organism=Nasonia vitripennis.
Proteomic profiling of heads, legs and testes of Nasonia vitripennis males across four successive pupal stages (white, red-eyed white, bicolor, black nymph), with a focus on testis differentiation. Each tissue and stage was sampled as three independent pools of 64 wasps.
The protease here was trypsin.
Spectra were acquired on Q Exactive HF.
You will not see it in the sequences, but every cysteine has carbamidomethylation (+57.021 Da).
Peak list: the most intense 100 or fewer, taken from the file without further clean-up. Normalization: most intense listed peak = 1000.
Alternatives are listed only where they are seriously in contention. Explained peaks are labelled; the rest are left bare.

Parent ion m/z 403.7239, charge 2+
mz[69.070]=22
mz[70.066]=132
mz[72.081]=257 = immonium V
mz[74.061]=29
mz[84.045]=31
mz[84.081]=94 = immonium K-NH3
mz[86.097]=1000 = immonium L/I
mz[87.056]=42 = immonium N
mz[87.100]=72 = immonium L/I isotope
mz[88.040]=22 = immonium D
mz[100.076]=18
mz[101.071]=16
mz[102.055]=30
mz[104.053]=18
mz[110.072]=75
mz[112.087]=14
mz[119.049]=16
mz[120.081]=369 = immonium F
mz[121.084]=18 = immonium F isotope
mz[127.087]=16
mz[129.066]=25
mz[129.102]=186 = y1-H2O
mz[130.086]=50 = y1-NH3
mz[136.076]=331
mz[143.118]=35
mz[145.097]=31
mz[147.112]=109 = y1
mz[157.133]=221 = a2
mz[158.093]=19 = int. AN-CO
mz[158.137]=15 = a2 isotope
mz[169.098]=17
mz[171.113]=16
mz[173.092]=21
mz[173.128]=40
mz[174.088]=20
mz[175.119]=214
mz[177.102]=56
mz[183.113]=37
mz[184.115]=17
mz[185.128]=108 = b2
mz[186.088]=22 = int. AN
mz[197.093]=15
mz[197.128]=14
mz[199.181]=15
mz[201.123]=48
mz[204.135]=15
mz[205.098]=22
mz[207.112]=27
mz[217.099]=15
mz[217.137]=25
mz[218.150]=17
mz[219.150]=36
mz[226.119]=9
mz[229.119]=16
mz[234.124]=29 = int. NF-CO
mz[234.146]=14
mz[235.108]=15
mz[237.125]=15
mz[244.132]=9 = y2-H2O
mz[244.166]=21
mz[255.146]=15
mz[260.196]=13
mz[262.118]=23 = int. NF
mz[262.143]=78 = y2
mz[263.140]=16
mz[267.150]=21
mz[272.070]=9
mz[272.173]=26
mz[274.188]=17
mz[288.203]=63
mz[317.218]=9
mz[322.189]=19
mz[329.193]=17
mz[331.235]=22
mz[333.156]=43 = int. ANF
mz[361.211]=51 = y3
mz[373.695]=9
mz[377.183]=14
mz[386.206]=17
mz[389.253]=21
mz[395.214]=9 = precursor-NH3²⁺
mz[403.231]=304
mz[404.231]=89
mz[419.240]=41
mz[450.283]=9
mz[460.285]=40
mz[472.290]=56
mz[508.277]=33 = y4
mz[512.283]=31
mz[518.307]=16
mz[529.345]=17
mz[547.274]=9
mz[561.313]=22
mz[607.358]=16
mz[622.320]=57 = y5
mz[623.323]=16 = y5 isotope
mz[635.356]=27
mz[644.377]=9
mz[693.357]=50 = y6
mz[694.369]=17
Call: LANFVDK
Posterior probability: 0.99
Modifications: none; Formula: C37H59N9O11; Error: -0.2 ppm; Intensity explained: 53%; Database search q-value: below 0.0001; Protein match: 4a-hydroxytetrahydrobiopterin dehydratase (A0A7M7Q4K9); Residues the ladder does not order: none